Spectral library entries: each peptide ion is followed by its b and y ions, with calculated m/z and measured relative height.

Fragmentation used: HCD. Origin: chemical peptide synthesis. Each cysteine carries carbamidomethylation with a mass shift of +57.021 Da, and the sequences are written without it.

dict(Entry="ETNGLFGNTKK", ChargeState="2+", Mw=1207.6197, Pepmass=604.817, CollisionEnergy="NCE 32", moz=np.array([147.113, 231.098, 275.208, 345.140, 347.698, 376.255, 402.162, 404.240, 432.751, 489.772, 490.298, 515.246, 540.296, 547.320, 694.388, 807.472, 864.494, 978.537]), rel=np.array([209, 95, 110, 15, 42, 65, 58, 17, 42, 95, 72, 22, 90, 505, 999, 181, 338, 297]), label=["y1", "b2", "y2", "b3", "y6(2+)", "y3", "b4", "y7(2+)", "y8(2+)", "y9(2+)", "y4", "b5", "y10(2+)", "y5", "y6", "y7", "y8", "y9"])

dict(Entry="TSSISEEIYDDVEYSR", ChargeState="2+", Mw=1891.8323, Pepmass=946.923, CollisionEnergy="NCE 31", moz=np.array([175.119, 189.087, 262.151, 276.119, 425.214, 554.257, 653.325, 768.352, 883.379, 1046.443, 1159.527, 1288.569, 1417.612, 1504.644]), rel=np.array([144, 47, 57, 96, 144, 102, 122, 222, 342, 999, 500, 363, 271, 521]), label=["y1", "b2", "y2", "b3", "y3", "y4", "y5", "y6", "y7", "y8", "y9", "y10", "y11", "y12"])

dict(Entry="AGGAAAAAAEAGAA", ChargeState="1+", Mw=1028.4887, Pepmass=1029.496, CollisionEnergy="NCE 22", moz=np.array([328.162, 399.199, 418.193, 470.236, 489.230, 541.273, 560.267, 612.310, 631.305, 702.342, 741.353, 773.379, 812.390, 869.411, 901.437, 940.448]), rel=np.array([31, 100, 9, 236, 26, 459, 100, 408, 91, 53, 734, 22, 805, 571, 15, 999]), label=["b5", "b6", "y5", "b7", "y6", "b8", "y7", "b9", "y8", "y9", "b10", "y10", "b11", "b12", "y12", "b13"])

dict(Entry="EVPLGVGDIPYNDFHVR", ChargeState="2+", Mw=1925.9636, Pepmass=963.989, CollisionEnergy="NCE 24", moz=np.array([175.119, 229.118, 274.187, 326.171, 411.246, 439.255, 496.277, 524.254, 558.315, 580.796, 595.345, 638.309, 652.366, 666.820, 673.342, 716.354, 744.865, 767.393, 787.385, 801.407, 849.934, 880.477, 899.468, 950.448, 977.530, 1047.501, 1140.594, 1160.585, 1275.612, 1332.633, 1369.663, 1431.702, 1488.723, 1516.732, 1601.807, 1653.791, 1698.860, 1752.859]), rel=np.array([21, 22, 15, 21, 15, 11, 43, 7, 34, 5, 71, 1, 72, 9, 10, 12, 48, 19, 9, 6, 999, 90, 15, 10, 2, 376, 2, 63, 29, 157, 2, 26, 48, 2, 9, 3, 11, 4]), label=["y1", "b2", "y2", "b3", "y3", "b4", "b5", "y8(2+)", "y4", "y9(2+)", "b6", "y10(2+)", "b7", "y11(2+)", "y5", "y12(2+)", "y13(2+)", "b8", "y6", "y14(2+)", "y15(2+)", "b9", "y16(2+)", "y7", "b10", "y8", "b11", "y9", "y10", "y11", "b13", "y12", "y13", "b14", "y14", "b15", "y15", "b16"])

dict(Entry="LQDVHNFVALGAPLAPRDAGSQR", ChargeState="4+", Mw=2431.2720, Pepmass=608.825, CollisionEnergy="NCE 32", moz=np.array([175.119, 242.150, 354.177, 389.879, 390.210, 427.711, 477.246, 479.247, 512.764, 518.268, 535.789, 584.315, 619.834, 648.344, 704.886, 707.347, 731.050, 738.404, 740.405, 789.939, 854.416, 863.473, 953.484, 1024.521]), rel=np.array([43, 71, 59, 142, 60, 82, 55, 91, 40, 86, 54, 556, 112, 999, 271, 53, 43, 40, 675, 96, 149, 29, 57, 165]), label=["y1", "b2", "b6(2+)", "y11(3+)", "y3", "b7(2+)", "b8(2+)", "y9(2+)", "b9(2+)", "y5", "y10(2+)", "y11(2+)", "y12(2+)", "y13(2+)", "y14(2+)", "b6", "y21(3+)", "b14(2+)", "y15(2+)", "y16(2+)", "b7", "y17(2+)", "b8", "b9"])

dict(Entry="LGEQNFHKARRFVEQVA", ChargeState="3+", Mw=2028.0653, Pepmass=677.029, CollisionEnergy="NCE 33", moz=np.array([171.113, 189.123, 300.155, 317.182, 502.785, 538.304, 602.352, 669.363, 670.881, 742.897, 744.415, 801.437, 856.953, 865.466, 920.982, 929.987, 958.498, 970.516]), rel=np.array([173, 67, 61, 35, 9, 40, 63, 14, 150, 27, 146, 305, 259, 430, 320, 276, 999, 18]), label=["b2", "y2", "b3", "y3", "y8(2+)", "y9(2+)", "y10(2+)", "b11(2+)", "y11(2+)", "b12(2+)", "y12(2+)", "y13(2+)", "b14(2+)", "y14(2+)", "b15(2+)", "y15(2+)", "y16(2+)", "b16(2+)"])

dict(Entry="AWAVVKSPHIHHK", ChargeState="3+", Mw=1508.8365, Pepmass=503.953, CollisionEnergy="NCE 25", moz=np.array([147.113, 258.124, 284.172, 329.161, 384.717, 421.231, 428.229, 428.233, 488.772, 492.280, 527.298, 534.315, 541.815, 591.349, 613.843, 626.867, 671.374, 682.373, 719.907, 742.425, 768.426, 855.458, 983.553, 1082.622]), rel=np.array([34, 322, 43, 97, 8, 22, 56, 56, 30, 61, 12, 20, 166, 229, 12, 999, 8, 27, 29, 5, 36, 53, 9, 6]), label=["y1", "b2", "y2", "b3", "y6(2+)", "y3", "b4", "y7(2+)", "b9(2+)", "y8(2+)", "b5", "y4", "y9(2+)", "y10(2+)", "b11(2+)", "y11(2+)", "y5", "b12(2+)", "y12(2+)", "b7", "y6", "y7", "y8", "y9"])

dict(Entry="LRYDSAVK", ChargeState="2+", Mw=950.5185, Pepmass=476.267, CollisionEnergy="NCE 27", moz=np.array([147.113, 246.181, 270.192, 317.218, 318.161, 353.680, 403.214, 404.250, 419.725, 433.256, 519.277, 548.283, 635.315, 682.341, 706.352, 805.420]), rel=np.array([874, 220, 32, 21, 17, 46, 12, 312, 16, 10, 9, 398, 103, 83, 955, 999]), label=["y1", "y2", "b2", "y3", "b5(2+)", "b6(2+)", "b7(2+)", "y4", "y7(2+)", "b3", "y5", "b4", "b5", "y6", "b6", "b7"])